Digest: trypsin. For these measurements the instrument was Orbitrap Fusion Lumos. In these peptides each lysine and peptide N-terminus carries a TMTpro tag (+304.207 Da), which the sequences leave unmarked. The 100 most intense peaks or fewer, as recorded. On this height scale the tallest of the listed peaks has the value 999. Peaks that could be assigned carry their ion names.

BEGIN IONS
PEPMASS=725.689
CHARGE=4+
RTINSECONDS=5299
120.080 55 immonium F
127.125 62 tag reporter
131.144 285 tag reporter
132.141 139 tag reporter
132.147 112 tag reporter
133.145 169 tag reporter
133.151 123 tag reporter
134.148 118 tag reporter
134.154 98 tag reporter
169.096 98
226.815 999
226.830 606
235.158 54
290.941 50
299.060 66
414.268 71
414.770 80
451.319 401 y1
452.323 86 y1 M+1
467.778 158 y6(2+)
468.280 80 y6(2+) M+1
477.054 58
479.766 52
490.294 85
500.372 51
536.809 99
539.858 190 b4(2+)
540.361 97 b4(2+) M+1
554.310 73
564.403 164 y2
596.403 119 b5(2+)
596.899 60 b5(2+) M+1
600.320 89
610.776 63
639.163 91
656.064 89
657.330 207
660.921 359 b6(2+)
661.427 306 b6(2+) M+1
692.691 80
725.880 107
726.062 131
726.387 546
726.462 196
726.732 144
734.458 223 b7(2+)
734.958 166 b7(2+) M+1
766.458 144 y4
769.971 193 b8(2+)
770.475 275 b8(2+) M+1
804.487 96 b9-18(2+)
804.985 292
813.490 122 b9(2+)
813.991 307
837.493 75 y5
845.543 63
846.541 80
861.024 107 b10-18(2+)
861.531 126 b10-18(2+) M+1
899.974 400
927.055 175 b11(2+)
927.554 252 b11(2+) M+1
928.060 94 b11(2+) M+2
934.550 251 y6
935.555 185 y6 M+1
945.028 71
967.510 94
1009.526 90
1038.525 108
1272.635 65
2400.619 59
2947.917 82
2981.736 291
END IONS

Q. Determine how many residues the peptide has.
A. Residues: 18.

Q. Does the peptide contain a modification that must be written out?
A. No.

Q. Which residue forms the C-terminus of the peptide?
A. Lysine (K).

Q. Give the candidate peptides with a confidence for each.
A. VIKEIEFASLNIPASDIK
ID confidence: 0.99

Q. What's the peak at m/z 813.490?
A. That's b9(2+) at m/z 813.490, in other words the first 9 residues (VIKEIEFAS), charge 2+.

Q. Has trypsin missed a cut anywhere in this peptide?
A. Missed cleavages: 1; C-terminal to K3.

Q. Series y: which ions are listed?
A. y1, y2, y4, y5 and y6.

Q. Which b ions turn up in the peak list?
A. b4, b5, b6, b7, b8, b9 and b11.